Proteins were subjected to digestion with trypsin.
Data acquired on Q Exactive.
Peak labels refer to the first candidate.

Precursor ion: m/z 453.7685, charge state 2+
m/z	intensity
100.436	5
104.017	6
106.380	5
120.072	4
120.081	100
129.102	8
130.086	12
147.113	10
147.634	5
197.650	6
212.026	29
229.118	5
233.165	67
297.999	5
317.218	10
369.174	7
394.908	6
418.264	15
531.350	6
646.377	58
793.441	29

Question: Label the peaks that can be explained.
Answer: y1 +K (147.113) | y3 +GL (317.218) | y4 +T (418.264) | y5 +I (531.350) | y6 +D (646.377) | y7 +F (793.441) | y1-H2O (129.102) | y1-NH3 (130.086) | a2 (233.165) | DI internal (229.118) | immonium F (120.081)

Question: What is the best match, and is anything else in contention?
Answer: LFDITGLK
Estimated confidence: firm